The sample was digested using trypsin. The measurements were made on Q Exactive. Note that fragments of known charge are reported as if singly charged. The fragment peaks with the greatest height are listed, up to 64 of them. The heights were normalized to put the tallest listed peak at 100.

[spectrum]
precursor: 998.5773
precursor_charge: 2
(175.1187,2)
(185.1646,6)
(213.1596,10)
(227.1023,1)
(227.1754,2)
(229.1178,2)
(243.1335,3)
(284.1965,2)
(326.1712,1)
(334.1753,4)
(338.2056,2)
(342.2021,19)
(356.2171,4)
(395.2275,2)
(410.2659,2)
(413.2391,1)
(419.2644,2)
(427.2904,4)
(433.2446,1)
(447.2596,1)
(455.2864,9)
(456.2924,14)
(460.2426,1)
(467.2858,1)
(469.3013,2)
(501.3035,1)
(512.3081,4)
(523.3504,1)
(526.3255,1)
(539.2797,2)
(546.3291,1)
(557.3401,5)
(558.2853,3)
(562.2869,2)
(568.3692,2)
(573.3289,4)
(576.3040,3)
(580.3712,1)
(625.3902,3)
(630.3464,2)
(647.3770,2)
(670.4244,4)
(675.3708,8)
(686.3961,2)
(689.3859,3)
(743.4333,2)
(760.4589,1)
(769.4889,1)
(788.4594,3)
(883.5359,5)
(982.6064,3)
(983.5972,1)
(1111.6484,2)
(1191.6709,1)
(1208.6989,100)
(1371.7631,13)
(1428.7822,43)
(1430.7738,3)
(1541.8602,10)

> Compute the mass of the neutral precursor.
Taking the proton mass 1.00728 off the m/z and then multiplying by 2 gives 1995.140 Da.

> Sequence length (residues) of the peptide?
A total of 18 residues.

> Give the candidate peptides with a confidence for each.
LVELLGYPEVNVLTPALR
Probability: 0.99
Close rivals: none found

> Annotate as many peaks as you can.
175.1187 → y1
456.2924 → y4
557.3401 → y5
670.4244 → y6
769.4889 → y7
883.5359 → y8
982.6064 → y9
1111.6484 → y10
1208.6989 → y11
1371.7631 → y12
1428.7822 → y13
1541.8602 → y14
213.1596 → b2
342.2021 → b3
455.2864 → b4
568.3692 → b5
625.3902 → b6
788.4594 → b7
1191.6709 → y11-NH3
185.1646 → a2
427.2904 → a4
760.4589 → a7
227.1023 → internal PE
227.1754 → internal LL
229.1178 → internal VE
243.1335 → internal EL
284.1965 → internal LLG
326.1712 → internal PEV
334.1753 → internal LGY
338.2056 → internal ELL-H2O
356.2171 → internal ELL
413.2391 → internal ELLG
447.2596 → internal LLGY
539.2797 → internal PEVNV

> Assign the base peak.
That peak, m/z 1208.6989, is y11: the last 11 residues (PEVNVLTPALR), charge 1+.